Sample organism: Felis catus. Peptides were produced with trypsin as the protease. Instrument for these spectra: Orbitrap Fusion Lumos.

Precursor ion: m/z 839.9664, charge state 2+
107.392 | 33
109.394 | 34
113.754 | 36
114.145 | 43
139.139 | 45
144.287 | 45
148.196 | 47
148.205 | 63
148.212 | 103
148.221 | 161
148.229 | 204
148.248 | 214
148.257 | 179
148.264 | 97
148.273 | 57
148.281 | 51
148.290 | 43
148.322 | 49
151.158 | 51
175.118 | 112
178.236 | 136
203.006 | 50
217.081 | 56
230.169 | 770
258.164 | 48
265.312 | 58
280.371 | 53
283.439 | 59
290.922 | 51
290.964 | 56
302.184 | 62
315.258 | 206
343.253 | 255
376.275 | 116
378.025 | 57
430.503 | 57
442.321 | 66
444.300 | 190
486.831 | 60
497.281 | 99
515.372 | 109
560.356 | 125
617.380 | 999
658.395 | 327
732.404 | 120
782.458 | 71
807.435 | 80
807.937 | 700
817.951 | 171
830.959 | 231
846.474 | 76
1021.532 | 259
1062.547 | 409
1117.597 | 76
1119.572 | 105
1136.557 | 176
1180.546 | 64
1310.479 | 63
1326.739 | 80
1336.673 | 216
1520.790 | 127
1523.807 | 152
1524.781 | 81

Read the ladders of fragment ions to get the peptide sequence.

Precursor record: m/z 839.9664 | charge 2+ | neutral mass 1677.918 Da.

y ladder (C-terminus first), start = water + proton (19.018):
y1 376.275: +357.257 = K(+229.16)
y3 560.356: +184.081 = maybe P + S; order not shown
y4 617.380: +57.024 = G
y5 732.404: +115.024 = D
y ion 1021.532: +289.128 = unidentified residues
y ion 1136.557: +115.025 = D
y ion 1336.673: +200.116 = maybe L/I + S, or T + V; order not shown
How far from the last y ion to MH+? 342.25 = L/I with the terminal +229.16

b series read N-terminus first; origin at a proton (1.007):
b1 343.253: +342.246 = L/I with the terminal +229.16
b2 444.300: +101.047 = T
b4 658.395: +214.095 = maybe D + V; order not shown
b6 846.474: +188.079 = maybe G + M, or S + T; order not shown
b8 1062.547: +216.073 = maybe D + T, or E + S; order not shown
b9 1119.572: +57.025 = G
The last b ion falls 541.34 short of MH+ minus water, which corresponds to unidentified residues

b 444.300 plus y 1136.557 differs from the neutral mass plus two protons by 99.08 = V
b 846.474 plus y 732.404 differs from the neutral mass plus two protons by 101.05 = T

That gives (tmt)-LTVD<188.079>TDG<184.081>K(tmt); these steps do not settle the rest. I and L are not distinguished.

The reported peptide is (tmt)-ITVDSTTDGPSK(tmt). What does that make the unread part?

188.079 = ST (calculated 188.080)
184.081 = PS (calculated 184.085)
Calculated mass 1677.919 Da; observed 1677.918 Da.

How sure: secure, 99%
Marked peaks: 376.275 = y1 | 560.356 = y3 | 617.380 = y4 | 732.404 = y5 | 1021.532 = y8 | 1136.557 = y9 | 1336.673 = y11 | 343.253 = b1 | 444.300 = b2 | 658.395 = b4 | 846.474 = b6 | 1062.547 = b8 | 1119.572 = b9 | 315.258 = a1 | 515.372 = a3 | 830.959 = precursor-H2O 2+ | 217.081 = TD internal | 230.169 = intact tag